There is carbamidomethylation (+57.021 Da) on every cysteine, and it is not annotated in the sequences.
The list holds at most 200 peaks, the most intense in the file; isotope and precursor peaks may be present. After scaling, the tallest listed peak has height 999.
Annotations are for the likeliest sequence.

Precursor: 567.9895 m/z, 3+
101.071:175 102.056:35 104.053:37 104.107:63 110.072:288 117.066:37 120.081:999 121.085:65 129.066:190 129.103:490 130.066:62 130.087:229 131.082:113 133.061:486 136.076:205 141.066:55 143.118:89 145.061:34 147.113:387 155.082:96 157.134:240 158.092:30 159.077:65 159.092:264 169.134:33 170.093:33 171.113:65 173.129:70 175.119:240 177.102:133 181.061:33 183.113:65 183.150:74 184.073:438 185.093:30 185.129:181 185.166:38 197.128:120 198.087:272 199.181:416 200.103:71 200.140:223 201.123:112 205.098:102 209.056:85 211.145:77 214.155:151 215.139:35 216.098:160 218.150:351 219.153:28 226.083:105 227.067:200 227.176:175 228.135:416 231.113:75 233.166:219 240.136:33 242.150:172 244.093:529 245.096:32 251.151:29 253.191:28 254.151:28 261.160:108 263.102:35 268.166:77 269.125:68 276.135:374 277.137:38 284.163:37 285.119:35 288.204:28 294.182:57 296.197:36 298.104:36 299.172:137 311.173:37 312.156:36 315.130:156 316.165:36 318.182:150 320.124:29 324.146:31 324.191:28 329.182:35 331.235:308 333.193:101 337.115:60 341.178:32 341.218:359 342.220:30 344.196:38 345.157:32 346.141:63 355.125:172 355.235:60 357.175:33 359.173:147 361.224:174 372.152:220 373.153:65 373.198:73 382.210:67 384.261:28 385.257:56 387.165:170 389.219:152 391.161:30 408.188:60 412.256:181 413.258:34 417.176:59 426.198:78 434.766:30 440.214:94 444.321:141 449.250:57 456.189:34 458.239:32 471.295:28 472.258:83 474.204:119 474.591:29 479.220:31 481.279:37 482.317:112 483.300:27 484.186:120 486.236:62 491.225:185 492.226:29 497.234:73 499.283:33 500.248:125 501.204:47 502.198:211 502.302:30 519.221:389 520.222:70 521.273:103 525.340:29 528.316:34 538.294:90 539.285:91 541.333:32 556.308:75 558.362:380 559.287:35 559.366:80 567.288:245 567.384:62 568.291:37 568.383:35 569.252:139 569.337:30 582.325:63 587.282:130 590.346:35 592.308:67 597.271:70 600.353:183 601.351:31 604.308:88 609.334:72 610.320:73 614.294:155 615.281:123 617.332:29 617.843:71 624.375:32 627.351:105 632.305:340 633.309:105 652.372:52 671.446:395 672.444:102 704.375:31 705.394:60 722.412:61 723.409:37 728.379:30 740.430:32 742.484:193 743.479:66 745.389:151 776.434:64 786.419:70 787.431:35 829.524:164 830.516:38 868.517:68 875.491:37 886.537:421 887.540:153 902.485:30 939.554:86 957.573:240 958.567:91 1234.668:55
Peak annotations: y1 +K 147.113 | y2 +A 218.150 | y3 +L 331.235 | y4 +L 444.321 | y5 +N 558.362 | y6 +L 671.446 | y7 +A 742.484 | y9 +GS 886.537 | y10 +A 957.573 | b2 +DQ 244.093 | b3 +A 315.130 | b4 +G 372.152 | b5 +F 519.221 | b6 +I 632.305 | b7 +L 745.389 | y1-H2O 129.103 | y1-NH3 130.087 | y2-H2O 200.140 | y2-NH3 201.123 | y5-NH3 541.333 | y9-H2O++ 434.766 | b2-H2O 226.083 | b2-NH3 227.067 | b3-NH3 298.104 | b4-NH3 355.125 | b5-NH3 502.198 | b6-H2O 614.294 | b6-NH3 615.281 | a2 216.098 | a5 491.225 | a6 604.308 | int(LAG) 242.150 | int(AGF) 276.135 | int(ALN) 299.172 | int(GFI) 318.182 | int(LAGS) 329.182 | int(LNL) 341.218 | int(ILAG) 355.235 | int(AGFI) 389.219 | int(ALNL) 412.256 | immonium Q 101.071 | immonium F 120.081 | immonium F 13C 121.085 | y2 13C 219.153 | b2 13C 245.096 | int(AGF) 13C 277.137 | int(LNL) 13C 342.220 | b4 13C 373.153 | int(ALNL) 13C 413.258 | a5 13C 492.226 | b5 13C 520.222 | y5 13C 559.366 | b6 13C 633.309 | y6 13C 672.444 | y9 13C 887.540
Proposed peptides: {"DQAGFILAGSALNLLAK": "high, 99%"}
Chemical formula: C77H128N20O23; Error: +0.3 ppm; Cleavages seen: 14 of 16; Observed mass: 1700.947 Da; Order taken from the database: D1-Q2, G9-S10

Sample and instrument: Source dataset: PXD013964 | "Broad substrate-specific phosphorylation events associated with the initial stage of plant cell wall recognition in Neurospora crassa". Sampled organism(s): Neurospora crassa. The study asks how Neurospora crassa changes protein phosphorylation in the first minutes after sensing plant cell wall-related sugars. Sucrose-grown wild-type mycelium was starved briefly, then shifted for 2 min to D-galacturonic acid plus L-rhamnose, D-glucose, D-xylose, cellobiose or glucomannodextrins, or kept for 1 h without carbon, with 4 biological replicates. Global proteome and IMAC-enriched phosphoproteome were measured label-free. The sample: strain: FGSC 2489; genotype: wild type; medium: Vogel's salts, pre-grown on 2% sucrose; treatment: D-galacturonic acid + L-rhamnose; dose: 1 mM each; time: 2 minute. Protease for the digest: trypsin. Source instrument: Q Exactive.